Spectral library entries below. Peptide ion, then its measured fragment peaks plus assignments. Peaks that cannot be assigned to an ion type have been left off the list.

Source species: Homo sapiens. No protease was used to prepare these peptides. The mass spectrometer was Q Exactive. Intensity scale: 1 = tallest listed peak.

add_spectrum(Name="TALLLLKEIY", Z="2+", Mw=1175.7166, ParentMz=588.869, ions={136.076: (1.000, "Y immonium"), 145.097: (0.401, "a2"), 173.092: (0.778, "b2"), 182.081: (0.718, "y1"), 286.177: (0.603, "b3"), 484.315: (0.385, "int(LLKE)"), 665.388: (0.316, "y5"), 778.471: (0.280, "y6"), 882.568: (0.501, "b8")})
Assignment confidence: almost certain

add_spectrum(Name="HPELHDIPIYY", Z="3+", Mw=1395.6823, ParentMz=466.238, ions={136.076: (0.701, "Y immonium"), 182.081: (0.332, "y1"), 183.149: (0.185, "int(IP-CO)"), 211.144: (0.069, "int(IP)"), 235.119: (0.027, "b2"), 345.144: (0.075, "y2"), 592.271: (0.084, "int(PELHD)"), 614.310: (0.050, "b5"), 705.354: (0.051, "int(PELHDI)"), 711.321: (0.089, "b6-H2O"), 729.330: (0.873, "b6"), 814.417: (0.355, "a7"), 824.404: (0.143, "b7-H2O"), 842.416: (1.000, "b7"), 939.467: (0.282, "b8"), 1052.558: (0.038, "b9")})
Assignment confidence: almost certain